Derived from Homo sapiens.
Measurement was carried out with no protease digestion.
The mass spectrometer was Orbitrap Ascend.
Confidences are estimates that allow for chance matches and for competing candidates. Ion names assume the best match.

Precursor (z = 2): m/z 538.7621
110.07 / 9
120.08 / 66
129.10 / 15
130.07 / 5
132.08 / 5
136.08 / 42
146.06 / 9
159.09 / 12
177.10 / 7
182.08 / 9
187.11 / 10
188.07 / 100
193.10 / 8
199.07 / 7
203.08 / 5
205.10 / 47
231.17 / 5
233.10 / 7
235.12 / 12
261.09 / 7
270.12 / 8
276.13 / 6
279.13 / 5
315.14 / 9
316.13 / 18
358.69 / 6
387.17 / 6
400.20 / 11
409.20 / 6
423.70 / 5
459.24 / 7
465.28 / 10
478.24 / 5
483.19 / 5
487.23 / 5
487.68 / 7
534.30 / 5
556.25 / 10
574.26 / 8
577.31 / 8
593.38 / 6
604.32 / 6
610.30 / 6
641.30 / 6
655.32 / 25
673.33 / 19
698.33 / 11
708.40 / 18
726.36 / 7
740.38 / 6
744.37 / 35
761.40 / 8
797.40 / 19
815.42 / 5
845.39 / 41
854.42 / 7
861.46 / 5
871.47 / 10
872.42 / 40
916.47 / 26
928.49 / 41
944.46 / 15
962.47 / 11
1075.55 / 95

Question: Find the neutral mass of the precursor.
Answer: Computed: 1075.510 Da. Method: (m/z − 1.00728) × 2.

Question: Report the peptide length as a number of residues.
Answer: 9 residues.

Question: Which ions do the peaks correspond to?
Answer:
- 205.10: y1 +W
- 400.20: b3 +YVH
- 487.23: b4 +S
- 574.26: b5 +S
- 673.33: b6 +V
- 744.37: b7 +A
- 872.42: b8 +Q
- 315.14: y2-H2O
- 316.13: y2-NH3
- 387.17: y3-NH3
- 556.25: b5-H2O
- 655.32: b6-H2O
- 726.36: b7-H2O
- 854.42: b8-H2O
- 110.07: Imm-H
- 136.08: Imm-Y
- 159.09: Imm-W

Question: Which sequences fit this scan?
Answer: YVHSSVAQW [secure]

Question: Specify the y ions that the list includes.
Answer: y1.

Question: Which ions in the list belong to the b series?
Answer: b3, b4, b5, b6, b7 and b8.